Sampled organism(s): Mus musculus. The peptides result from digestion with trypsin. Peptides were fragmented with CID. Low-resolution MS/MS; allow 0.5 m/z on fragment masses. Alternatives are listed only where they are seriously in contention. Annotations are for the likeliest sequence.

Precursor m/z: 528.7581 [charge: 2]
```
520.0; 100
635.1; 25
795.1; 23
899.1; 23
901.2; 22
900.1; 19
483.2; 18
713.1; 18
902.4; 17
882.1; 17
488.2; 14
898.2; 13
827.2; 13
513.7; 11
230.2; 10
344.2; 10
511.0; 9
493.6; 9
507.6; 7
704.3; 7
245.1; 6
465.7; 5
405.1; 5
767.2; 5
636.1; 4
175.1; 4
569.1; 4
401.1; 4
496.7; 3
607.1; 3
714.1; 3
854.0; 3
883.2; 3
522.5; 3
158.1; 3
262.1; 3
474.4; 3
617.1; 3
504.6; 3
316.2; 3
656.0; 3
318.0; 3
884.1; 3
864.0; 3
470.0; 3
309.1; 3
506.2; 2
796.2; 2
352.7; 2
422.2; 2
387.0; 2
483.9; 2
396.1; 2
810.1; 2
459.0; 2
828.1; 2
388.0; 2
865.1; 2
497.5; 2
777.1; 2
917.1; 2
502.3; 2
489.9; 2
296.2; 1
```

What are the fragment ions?
175.1,y1
262.1,y2
569.1,y4
656.0,y5
713.1,y6
344.2,b1
401.1,b2
488.2,b3
635.1,b4
795.1,b5
882.1,b6
405.1,y3-NH3
470.0,b3-H2O
617.1,b4-H2O
607.1,a4
767.2,a5
520.0,precursor-H2O^2
636.1,b4 13C
714.1,y6 13C
796.2,b5 13C
883.2,b6 13C

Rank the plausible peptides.
[TMT6plex]-NGSFC[Carbamidomethyl]SR
Confidence: confident, 99%

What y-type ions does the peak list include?
y1, y2, y4, y5 and y6.

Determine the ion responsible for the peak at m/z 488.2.
What appears at m/z 488.2 is b3, namely the first 3 residues (NGS), charge 1+.

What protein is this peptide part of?
Transmembrane protein 168 (Tmem168, Q91VX9), residues 533 to 539.

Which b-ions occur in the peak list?
b1, b2, b3, b4, b5 and b6.